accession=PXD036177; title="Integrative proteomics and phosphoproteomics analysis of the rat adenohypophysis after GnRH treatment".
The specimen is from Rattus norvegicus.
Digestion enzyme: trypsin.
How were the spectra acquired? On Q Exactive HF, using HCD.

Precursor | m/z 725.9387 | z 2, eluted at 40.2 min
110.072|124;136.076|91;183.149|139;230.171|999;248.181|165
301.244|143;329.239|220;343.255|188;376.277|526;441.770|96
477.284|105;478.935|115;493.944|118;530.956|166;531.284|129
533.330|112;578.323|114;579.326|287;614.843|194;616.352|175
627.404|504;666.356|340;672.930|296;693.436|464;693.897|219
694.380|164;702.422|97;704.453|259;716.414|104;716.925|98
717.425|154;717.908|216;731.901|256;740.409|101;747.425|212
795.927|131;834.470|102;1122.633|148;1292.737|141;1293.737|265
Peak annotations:
376.277: y1
704.453: y4
1122.633: y8
329.239: b1
533.330: b3
747.425: b5
301.244: a1
717.425: prec-NH3^2+
230.171: whole tag
Ranked matches:
- (tmt)-VGFVDNTIK(tmt)	99%
Mods: a TMT 6/10/11-plex tag on the N-terminus and a TMT 6/10/11-plex tag on K9
Monoisotopic mass: 1449.8597 Da
Mass error: +2.2 ppm
Matched intensity: 33%
Stretches of unproven order: G2-F3, V4-D5, N6-I8